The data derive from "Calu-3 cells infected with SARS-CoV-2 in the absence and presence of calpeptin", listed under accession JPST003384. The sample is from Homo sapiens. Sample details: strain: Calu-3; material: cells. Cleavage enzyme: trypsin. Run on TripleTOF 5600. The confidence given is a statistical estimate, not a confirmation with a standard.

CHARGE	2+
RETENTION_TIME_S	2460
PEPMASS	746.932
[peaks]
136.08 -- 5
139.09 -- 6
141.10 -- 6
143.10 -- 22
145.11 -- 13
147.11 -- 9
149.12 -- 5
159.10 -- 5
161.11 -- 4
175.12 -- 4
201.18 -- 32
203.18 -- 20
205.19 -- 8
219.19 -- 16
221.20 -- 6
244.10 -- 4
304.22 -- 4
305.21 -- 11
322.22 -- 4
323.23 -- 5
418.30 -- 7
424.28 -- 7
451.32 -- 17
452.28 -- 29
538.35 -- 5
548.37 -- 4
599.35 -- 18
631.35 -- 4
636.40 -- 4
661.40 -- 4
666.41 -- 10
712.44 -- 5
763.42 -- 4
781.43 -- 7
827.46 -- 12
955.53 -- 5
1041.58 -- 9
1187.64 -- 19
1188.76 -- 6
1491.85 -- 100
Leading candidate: (itraq8)-FFIDQSK(itraq8)
Certainty: 99%
Mods: an iTRAQ 8-plex tag on the N-terminus and an iTRAQ 8-plex tag on K7
Molecular formula: C56[13C]14H109N15[15N]2O18
From protein: Heat shock protein 75 kDa, mitochondrial (TRAP1, Q12931)
Location: 425-431
Taxon: Homo sapiens
Precursor neutral mass: 1491.849 Da
Peak identities: 424.28 [a1]; 451.32 [y1]; 452.28 [b1]; 538.35 [y2]; 599.35 [b2]; 666.41 [y3]; 712.44 [b3]; 763.42 [y4-H2O]; 781.43 [y4]; 827.46 [b4]; 955.53 [b5]; 1041.58 [y6]